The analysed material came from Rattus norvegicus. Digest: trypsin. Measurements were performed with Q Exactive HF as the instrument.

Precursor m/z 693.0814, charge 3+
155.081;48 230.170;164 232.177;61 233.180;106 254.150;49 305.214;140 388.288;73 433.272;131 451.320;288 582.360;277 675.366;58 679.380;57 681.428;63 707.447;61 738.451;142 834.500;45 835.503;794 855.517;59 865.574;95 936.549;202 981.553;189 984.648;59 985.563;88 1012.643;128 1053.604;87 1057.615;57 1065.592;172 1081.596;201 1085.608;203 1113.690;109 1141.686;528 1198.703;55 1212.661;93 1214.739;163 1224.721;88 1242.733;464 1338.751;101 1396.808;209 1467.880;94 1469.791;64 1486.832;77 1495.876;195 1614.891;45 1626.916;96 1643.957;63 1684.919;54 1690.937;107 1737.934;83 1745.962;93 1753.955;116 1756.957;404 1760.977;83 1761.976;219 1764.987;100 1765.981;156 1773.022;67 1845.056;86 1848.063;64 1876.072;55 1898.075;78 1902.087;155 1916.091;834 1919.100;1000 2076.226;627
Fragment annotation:
mz,ion
254.150,int PGV
305.214,intact tag
433.272,b1
451.320,y1
582.360,y2
681.428,y3
738.451,y4
835.503,y5
865.574,b2
936.549,y6
984.648,a3
1012.643,b3
1065.592,y7
1113.690,a4
1141.686,b4
1212.661,y8
1214.739,a5
1224.721,b5-H2O
1242.733,b5
1396.808,b7
1467.880,a8
1495.876,b8
1626.916,b9
Candidates:
- [TMTpro]-QK[TMTpro]FETPGVMK[TMTpro] (confidence 99%)
Mods: a TMTpro tag on the N-terminus, a TMTpro tag on K2 and a TMTpro tag on K10; Formula: C76[13C]21H160N16[15N]6O24S; Calculated mass: 2076.2223 Da; Explained intensity: 42%; From protein: 2-oxoglutarate dehydrogenase-like, mitochondrial (Ogdhl, D3ZQD3); Protein's organism: Rattus norvegicus